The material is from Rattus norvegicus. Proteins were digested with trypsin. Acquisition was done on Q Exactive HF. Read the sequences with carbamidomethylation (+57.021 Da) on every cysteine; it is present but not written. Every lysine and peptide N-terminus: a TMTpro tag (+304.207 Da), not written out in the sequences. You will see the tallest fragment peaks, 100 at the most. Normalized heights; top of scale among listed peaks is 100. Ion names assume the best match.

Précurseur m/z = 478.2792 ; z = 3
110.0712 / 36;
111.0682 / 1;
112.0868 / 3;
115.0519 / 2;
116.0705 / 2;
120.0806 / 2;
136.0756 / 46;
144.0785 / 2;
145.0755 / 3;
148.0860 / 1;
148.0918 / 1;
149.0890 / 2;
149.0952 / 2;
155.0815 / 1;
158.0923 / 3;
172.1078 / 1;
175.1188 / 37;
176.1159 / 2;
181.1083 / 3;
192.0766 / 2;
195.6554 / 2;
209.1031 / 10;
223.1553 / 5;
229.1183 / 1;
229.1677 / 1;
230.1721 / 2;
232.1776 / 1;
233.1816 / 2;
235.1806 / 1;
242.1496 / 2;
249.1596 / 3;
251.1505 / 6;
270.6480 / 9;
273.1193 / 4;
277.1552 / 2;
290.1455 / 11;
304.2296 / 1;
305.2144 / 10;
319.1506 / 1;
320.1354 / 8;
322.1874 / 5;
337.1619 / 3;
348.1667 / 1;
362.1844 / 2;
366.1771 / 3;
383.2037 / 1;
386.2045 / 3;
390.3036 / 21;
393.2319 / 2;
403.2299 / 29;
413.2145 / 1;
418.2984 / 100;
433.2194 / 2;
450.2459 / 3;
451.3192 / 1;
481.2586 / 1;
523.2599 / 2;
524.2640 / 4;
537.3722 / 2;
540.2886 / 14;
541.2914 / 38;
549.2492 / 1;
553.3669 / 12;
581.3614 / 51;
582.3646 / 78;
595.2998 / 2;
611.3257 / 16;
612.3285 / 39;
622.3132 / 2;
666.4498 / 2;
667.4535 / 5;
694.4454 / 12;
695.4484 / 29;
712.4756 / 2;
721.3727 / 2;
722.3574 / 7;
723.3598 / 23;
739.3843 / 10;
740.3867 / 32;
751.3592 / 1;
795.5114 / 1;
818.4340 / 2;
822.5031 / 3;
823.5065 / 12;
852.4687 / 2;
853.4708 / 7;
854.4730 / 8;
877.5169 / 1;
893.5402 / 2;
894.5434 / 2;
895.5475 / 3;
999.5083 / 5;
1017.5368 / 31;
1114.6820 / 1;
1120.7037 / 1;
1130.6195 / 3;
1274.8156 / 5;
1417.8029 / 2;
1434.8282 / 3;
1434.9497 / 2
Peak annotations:
m/z 175.1188: y1
m/z 290.1455: y2
m/z 403.2299: y3
m/z 540.2886: y4
m/z 270.6480: y4++
m/z 611.3257: y5
m/z 739.3843: y6
m/z 852.4687: y7
m/z 418.2984: b1
m/z 581.3614: b2
m/z 694.4454: b3
m/z 822.5031: b4
m/z 893.5402: b5
m/z 158.0923: y1-NH3
m/z 273.1193: y2-NH3
m/z 386.2045: y3-NH3
m/z 523.2599: y4-NH3
m/z 721.3727: y6-H2O
m/z 722.3574: y6-NH3
m/z 390.3036: a1
m/z 553.3669: a2
m/z 666.4498: a3
m/z 181.1083: int. AH-CO
m/z 209.1031: int. AH
m/z 223.1553: int. HI-CO
m/z 229.1183: int. ID
m/z 242.1496: int. IQ
m/z 249.1596: int. YI-CO
m/z 251.1505: int. HI
m/z 277.1552: int. YI
m/z 322.1874: int. AHI
m/z 337.1619: int. QAH
m/z 366.1771: int. HID
m/z 450.2459: int. IQAH
m/z 110.0712: Imm-H
m/z 112.0868: Imm-R-NH3
m/z 136.0756: Imm-Y
m/z 305.2144: intact tag
Ranked matches: {"IYIQAHIDR": "almost certain"}
Molecular formula: C59[13C]7H106N16[15N]2O17 | Precursor mass error: -0.1 ppm | Intensity explained: 55% | Observed mass: 1431.816 Da | Residues the ladder does not order: none